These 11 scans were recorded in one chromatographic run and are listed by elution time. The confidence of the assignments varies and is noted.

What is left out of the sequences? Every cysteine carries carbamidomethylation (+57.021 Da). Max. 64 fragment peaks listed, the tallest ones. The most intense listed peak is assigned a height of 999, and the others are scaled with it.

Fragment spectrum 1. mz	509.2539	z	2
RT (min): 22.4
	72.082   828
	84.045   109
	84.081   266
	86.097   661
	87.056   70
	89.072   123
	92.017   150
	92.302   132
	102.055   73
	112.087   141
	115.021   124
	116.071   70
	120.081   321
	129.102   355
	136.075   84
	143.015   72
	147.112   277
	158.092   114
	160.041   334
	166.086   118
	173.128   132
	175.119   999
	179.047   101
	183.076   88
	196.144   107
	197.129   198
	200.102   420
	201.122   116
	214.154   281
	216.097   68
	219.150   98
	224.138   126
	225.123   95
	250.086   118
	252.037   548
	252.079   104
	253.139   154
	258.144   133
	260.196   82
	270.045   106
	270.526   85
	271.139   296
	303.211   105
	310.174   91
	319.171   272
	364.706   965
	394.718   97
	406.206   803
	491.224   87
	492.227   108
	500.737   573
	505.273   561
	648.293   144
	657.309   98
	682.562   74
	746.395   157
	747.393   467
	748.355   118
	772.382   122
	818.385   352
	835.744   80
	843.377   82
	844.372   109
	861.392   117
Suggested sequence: AQAVQESER
Probability: 0.30
Lower-ranked matches: -
Precursor neutral mass: 1016.493 Da
Assignments: imm V = 72.082 | imm E-H2O = 84.045 | imm E = 102.055 | imm R-NH3 = 112.087 | y(1)-NH3 = 158.092 | y(1) = 175.119 | b(2)-NH3 = 183.076 | b(2) = 200.102 | b(3) = 271.139 | precursor-NH3²⁺ = 500.737 | y(5) = 648.293 | y(7) = 818.385 | b(8) = 843.377

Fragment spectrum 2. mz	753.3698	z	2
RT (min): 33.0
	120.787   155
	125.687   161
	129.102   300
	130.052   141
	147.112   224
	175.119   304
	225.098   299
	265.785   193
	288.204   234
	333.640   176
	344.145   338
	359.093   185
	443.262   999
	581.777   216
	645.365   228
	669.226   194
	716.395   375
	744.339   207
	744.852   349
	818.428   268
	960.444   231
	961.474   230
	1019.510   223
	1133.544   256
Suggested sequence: KEDNSNSQVSELR
Probability: 0.85
Lower-ranked matches: -
Modifications: none | Elemental formula: C59H100N20O26 | Precursor error: +8.8 ppm | Taxon: Mus musculus | Precursor neutral mass: 1504.725 Da | Order not shown by the fragments: K1-D3, S5-N6, S7-E11
Assignments: y(1) = 175.119 | y(2) = 288.204 | precursor-NH3²⁺ = 744.852 | y(7) = 818.428 | y(9) = 1019.510 | y(10) = 1133.544

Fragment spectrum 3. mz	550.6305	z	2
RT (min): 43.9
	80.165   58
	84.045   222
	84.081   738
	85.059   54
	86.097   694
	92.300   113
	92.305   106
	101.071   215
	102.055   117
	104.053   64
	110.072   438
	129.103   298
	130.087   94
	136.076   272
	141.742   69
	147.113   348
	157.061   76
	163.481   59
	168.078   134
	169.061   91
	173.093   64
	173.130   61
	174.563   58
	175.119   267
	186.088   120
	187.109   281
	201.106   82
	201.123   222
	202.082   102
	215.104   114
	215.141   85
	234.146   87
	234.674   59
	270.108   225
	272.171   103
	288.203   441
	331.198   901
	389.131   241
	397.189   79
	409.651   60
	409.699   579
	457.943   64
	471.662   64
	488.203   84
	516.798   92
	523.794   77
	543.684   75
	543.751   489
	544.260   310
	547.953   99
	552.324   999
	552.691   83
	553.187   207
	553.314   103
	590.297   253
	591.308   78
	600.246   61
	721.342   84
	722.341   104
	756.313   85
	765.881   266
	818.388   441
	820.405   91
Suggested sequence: no reliable match
Precursor neutral mass: 1099.246 Da

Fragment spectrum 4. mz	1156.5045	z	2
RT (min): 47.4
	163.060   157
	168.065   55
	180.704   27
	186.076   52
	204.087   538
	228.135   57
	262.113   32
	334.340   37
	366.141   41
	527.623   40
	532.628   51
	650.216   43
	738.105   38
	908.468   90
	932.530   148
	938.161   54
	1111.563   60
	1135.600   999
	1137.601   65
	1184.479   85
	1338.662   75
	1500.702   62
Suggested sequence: no reliable match
Precursor neutral mass: 2310.994 Da

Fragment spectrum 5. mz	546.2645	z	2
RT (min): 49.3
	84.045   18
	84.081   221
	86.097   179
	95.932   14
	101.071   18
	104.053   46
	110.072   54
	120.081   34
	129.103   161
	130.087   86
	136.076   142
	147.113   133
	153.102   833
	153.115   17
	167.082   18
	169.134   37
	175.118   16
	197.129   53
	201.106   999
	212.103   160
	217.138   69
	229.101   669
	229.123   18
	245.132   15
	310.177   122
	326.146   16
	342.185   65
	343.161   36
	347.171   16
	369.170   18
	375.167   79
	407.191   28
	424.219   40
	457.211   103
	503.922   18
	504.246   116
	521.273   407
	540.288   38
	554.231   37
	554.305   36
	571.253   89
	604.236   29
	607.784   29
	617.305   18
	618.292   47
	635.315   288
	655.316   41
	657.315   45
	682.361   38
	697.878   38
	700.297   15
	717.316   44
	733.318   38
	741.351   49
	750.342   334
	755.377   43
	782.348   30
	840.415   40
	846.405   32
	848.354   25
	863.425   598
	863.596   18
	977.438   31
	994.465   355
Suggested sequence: unknown
Precursor neutral mass: 1090.514 Da

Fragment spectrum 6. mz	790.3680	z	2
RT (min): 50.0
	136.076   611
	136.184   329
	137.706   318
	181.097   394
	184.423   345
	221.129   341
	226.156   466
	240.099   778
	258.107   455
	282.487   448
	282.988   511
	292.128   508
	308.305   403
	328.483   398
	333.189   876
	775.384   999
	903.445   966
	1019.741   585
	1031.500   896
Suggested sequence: GFSEGAASTFDYSLK
Probability: 0.45
Lower-ranked matches: -
Precursor neutral mass: 1578.721 Da
Assignments: imm Y = 136.076 | b(3) = 292.128 | y(9) = 1031.500

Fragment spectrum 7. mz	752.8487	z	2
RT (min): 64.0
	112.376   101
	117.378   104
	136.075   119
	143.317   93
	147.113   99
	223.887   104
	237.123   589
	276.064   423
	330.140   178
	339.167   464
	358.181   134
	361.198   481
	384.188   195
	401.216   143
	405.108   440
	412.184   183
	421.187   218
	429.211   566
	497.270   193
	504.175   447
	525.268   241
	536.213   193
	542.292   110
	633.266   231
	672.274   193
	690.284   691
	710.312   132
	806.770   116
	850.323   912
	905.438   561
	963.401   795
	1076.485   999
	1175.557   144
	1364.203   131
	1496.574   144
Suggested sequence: unknown
Precursor neutral mass: 1503.683 Da

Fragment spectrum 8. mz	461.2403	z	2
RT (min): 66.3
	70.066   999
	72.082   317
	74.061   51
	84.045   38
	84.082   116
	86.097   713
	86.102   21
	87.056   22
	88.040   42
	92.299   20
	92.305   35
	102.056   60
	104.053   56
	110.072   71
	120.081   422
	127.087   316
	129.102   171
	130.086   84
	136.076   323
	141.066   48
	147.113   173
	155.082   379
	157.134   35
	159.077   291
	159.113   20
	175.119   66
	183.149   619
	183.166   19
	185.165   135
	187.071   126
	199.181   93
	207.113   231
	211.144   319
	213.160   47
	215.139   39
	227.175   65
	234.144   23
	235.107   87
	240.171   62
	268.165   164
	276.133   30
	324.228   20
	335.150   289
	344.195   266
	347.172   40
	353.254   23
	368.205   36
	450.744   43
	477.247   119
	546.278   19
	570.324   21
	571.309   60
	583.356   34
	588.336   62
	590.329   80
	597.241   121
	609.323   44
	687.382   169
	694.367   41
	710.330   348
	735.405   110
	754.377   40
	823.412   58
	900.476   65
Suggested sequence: DAFQALEK
Probability: 0.45
Lower-ranked matches: -
Precursor neutral mass: 920.466 Da
Assignments: imm E-H2O = 84.045 | imm K-NH3 = 84.082 | imm L/I = 86.097 | a(1) = 88.040 | imm E = 102.056 | imm F = 120.081 | y(1)-H2O = 129.102 | y(1)-NH3 = 130.086 | y(1) = 147.113 | a(2) = 159.077 | b(2) = 187.071 | internal AFQ = 347.172 | y(6)²⁺ = 368.205 | y(5)-H2O = 570.324 | y(5)-NH3 = 571.309 | y(5) = 588.336 | y(6) = 735.405

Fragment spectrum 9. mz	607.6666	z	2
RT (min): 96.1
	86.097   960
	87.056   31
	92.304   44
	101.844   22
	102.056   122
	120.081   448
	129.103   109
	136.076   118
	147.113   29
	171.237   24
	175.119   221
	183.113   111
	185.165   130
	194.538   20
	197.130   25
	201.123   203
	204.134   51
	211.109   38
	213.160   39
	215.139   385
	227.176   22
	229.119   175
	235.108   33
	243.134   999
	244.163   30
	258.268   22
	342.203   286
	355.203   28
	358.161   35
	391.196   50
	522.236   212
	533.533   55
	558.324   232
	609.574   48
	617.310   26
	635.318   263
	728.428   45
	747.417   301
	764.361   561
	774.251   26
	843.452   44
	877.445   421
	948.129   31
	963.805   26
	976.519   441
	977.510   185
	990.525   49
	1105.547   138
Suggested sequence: unknown
Precursor neutral mass: 1213.319 Da

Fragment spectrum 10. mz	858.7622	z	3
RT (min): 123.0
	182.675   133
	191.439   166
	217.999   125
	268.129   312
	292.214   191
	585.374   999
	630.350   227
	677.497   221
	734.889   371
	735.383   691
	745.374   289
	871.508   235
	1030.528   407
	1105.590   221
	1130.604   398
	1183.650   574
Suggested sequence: FLQTEDSWVPTSPDTGLDPLTVR
Probability: 0.60
Lower-ranked matches: -
Precursor neutral mass: 2573.265 Da
Assignments: y(5) = 585.374 | y(14)²⁺ = 734.889 | y(11) = 1183.650

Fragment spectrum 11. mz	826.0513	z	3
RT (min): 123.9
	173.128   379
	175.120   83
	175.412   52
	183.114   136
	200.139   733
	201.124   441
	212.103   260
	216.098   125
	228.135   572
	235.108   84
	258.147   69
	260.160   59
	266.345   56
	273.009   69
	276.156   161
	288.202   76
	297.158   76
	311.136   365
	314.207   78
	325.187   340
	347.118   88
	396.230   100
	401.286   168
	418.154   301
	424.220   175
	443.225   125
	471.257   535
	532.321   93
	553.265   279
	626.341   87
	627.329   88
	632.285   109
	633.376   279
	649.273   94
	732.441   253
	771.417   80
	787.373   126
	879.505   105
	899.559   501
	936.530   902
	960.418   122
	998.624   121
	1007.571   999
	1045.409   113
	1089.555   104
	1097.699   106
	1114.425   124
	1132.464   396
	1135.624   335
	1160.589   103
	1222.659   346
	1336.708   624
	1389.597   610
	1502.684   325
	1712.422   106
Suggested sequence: not identified
Precursor neutral mass: 2475.132 Da
Several fragments fit a peptide of similar m/z: SLINSQAGFVTMILR, 2+, precursor 825.46. Ions: y(1) = 175.120 | b(2) = 201.124 | y(2) = 288.202 | b(3) = 314.207 | y(3) = 401.286 | y(5) = 633.376 | y(6) = 732.441 | y(8) = 936.530 | y(9) = 1007.571 | y(10) = 1135.624 | y(11) = 1222.659 | y(12) = 1336.708

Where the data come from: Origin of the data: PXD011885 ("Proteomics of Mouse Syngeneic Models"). Species of origin: Mus musculus. The sample: strain: MC38; tumor type: colorectal cancer; extract: membrane-enriched fraction. Peptides were generated by digestion with trypsin. Fragmentation was carried out by HCD, with Q Exactive as the instrument.